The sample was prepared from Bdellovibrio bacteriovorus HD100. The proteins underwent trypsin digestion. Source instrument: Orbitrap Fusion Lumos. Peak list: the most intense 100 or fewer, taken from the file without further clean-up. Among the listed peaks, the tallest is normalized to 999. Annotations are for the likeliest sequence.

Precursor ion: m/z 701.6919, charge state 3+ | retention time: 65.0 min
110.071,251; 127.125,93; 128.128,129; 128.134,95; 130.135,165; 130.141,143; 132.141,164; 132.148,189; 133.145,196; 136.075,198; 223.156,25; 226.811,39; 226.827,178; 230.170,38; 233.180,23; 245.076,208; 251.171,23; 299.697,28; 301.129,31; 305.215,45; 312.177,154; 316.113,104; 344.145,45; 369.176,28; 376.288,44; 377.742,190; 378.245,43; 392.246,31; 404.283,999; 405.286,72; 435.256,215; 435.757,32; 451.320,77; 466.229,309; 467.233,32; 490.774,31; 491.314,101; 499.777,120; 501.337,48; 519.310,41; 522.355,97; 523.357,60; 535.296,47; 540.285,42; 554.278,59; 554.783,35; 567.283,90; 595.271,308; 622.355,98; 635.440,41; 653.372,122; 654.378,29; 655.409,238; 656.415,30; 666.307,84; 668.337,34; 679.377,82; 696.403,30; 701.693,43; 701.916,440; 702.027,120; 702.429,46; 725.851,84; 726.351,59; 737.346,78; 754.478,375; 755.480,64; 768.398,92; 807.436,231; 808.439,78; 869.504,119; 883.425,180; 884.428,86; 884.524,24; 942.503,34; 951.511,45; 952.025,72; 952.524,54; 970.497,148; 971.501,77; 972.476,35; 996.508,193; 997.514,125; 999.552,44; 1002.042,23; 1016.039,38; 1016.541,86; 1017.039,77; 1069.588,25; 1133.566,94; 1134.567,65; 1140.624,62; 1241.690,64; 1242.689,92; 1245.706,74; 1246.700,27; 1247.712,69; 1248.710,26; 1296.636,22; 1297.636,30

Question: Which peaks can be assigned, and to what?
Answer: y2 +HR 312.18 | y5 +VLE 653.37 | y6 +D 768.40 | y7 +D 883.43 | y8 +L 996.51 | y9 +H 1133.57 | y9^2 567.28 | y10 +Y 1296.64 | b1 +[TMTpro]-S 392.25 | b2 +V 491.31 | b3 +M 622.36 | b4 +G 679.38 | b5 +Q 807.44 | b6 +Y 970.50 | b7^2 +H 554.28 | b9^2 +LD 668.34 | b10^2 +D 725.85 | a6 942.50 | precursor^3 701.69 | int(LDD) 344.15 | imm. H 110.07 | imm. Y 136.08 | cleaved tag 305.22 | tag reporter 127.13 | tag reporter 128.13 | tag reporter 128.13 | tag reporter 130.14 | tag reporter 130.14 | tag reporter 132.14 | tag reporter 132.15 | tag reporter 133.15 | b7^2 isotope 554.78 | y5 isotope 654.38 | b10^2 isotope 726.35 | b5 isotope 808.44 | y7 isotope 884.43 | b6 isotope 971.50 | y8 isotope 997.51 | y9 isotope 1134.57 | y10 isotope 1297.64

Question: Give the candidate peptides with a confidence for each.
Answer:
1) [TMTpro]-SVMGQYHLDDVLEHR - 99%

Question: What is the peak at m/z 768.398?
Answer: The signal at m/z 768.398 corresponds to y6, namely the last 6 residues (DVLEHR), charge 1+.

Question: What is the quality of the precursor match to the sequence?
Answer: Calculated m/z: 701.6919; error: 0.0 ppm.

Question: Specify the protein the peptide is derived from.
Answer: Band 7 protein (Bd2304, Q6MKS9), residues 116 to 130.